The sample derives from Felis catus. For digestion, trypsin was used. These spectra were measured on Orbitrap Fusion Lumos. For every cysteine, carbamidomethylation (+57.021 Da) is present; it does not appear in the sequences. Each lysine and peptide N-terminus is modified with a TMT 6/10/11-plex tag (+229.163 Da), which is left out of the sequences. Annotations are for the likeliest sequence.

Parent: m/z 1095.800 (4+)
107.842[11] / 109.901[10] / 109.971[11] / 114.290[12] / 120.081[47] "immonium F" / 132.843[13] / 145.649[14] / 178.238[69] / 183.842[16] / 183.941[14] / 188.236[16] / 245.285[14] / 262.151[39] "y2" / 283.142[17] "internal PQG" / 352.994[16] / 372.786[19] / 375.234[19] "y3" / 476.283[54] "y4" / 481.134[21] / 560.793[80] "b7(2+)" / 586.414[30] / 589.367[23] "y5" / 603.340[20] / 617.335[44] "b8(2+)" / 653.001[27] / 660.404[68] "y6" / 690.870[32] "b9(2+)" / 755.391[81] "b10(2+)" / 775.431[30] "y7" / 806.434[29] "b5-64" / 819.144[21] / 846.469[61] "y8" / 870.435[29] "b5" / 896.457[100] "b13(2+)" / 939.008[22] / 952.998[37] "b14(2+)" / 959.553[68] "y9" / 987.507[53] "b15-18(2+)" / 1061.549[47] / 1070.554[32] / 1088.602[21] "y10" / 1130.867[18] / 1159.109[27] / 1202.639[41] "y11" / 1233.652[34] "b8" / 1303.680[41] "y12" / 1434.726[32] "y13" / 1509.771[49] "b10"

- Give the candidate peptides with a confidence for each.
  #1 HLQM[+15.9949]DIHIFEPQGISFLETESTFMTNELADALTISR [high]